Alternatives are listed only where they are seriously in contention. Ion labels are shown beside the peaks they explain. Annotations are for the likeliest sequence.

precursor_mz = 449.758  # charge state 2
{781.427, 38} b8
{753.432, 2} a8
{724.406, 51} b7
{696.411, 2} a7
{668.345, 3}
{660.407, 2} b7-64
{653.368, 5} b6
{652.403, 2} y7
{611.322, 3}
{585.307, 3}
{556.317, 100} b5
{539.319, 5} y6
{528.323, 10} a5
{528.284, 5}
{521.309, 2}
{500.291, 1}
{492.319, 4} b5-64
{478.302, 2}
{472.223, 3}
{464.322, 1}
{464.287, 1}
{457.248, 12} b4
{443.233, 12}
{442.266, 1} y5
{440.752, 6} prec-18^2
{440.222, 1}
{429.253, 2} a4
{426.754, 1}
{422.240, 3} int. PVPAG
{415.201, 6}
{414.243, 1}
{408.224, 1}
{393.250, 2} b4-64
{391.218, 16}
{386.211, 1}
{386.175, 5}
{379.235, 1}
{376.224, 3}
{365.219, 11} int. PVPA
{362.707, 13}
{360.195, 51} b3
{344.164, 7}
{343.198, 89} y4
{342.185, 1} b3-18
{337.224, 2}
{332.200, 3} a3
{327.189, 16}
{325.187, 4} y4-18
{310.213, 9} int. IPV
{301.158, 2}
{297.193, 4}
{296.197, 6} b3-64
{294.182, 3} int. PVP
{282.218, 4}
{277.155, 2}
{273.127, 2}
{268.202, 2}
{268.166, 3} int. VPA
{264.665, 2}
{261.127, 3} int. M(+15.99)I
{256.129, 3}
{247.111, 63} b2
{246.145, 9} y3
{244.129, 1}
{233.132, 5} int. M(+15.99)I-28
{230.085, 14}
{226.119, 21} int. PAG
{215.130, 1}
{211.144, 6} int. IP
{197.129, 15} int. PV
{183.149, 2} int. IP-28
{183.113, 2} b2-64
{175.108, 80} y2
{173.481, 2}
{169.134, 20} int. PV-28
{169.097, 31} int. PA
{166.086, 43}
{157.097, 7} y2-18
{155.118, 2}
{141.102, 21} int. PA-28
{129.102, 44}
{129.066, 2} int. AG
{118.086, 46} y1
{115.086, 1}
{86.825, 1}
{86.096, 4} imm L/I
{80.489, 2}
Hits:
* VM(+15.99)IPVPAGV 99%
Formula: C41H71N9O11S | Taxon: Homo sapiens | Residues the ladder does not order: V1-M2

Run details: The origin of the sample is Homo sapiens. Sample details: run type: fraction series; strain: SK-N-MC expressing HLA-A*02:01; material: cells; health: Ewing sarcoma; treatment: interferon gamma; dose: 100 IU/mL; time: 24 h; extract: HLA class I peptides (bb7.2 immunoprecipitation); fraction: 3. Prep note: protease digestion skipped. Data were collected with HCD fragmentation on Orbitrap Fusion.